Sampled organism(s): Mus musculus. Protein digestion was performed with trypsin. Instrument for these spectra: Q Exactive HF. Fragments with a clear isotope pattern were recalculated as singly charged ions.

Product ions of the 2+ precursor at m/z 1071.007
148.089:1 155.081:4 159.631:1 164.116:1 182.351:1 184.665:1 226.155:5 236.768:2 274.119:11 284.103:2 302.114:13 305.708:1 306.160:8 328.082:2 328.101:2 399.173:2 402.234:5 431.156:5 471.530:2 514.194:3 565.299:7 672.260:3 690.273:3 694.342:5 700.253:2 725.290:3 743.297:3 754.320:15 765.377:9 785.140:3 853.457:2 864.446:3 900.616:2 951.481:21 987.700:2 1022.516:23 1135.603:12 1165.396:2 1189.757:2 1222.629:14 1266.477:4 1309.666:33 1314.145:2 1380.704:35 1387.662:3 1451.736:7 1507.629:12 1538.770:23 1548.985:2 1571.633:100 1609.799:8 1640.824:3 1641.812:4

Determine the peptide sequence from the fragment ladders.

For the precursor at m/z 1071.007 in charge state 2+, the neutral mass is 2139.999 Da.

y ladder, starting at 19.018 for water plus a proton, read from the C-terminus:
y 402.234: +383.216 = a gap, left open
y 565.299: +163.065 = Y
y 694.342: +129.043 = E
y 765.377: +71.035 = A
y 864.446: +99.069 = V
y 951.481: +87.035 = S
y 1022.516: +71.035 = A
y 1135.603: +113.087 = L/I
y 1222.629: +87.026 = S
y 1309.666: +87.037 = S
y 1380.704: +71.038 = A
y 1451.736: +71.032 = A
y 1538.770: +87.034 = S
y 1609.799: +71.029 = A
How far from the last y ion to MH+? 531.21 = a gap, left open

b ladder (N-terminus first), start = proton (1.007):
b2 302.114: +301.107 = a gap that could be D + W
b3 431.156: +129.042 = E
b 690.273: +259.117 = a gap that could be C(+57.02) + V, or K + M, or M + Q

The complement of y 1609.799 lies 101.06 from b 431.156: T

Reading, N- to C-terminus: (301.107 Da)ETASAASSLASVAEY(383.216 Da) (unresolved stretches are given as masses). Any L could be I.

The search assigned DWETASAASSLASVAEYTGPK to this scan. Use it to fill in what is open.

- DW: calculated 301.106, observed 301.107
- TGPK: calculated 383.217, observed 383.216
The peptide's calculated mass is 2139.996 Da.

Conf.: 0.99
Fragment assignments: GP internal (155.081), y2-18 (226.155), a2 (274.119), b2-18 (284.103), b2 (302.114), y4 (402.234), b3 (431.156), b4-18 (514.194), y5 (565.299), b6-18 (672.260), b6 (690.273), y6 (694.342), b7-18 (743.297), y7 (765.377), y8 (864.446), y9 (951.481), y10 (1022.516), y11 (1135.603), y12 (1222.629), y13 (1309.666), y14 (1380.704), y15 (1451.736), y16 (1538.770), y17 (1609.799)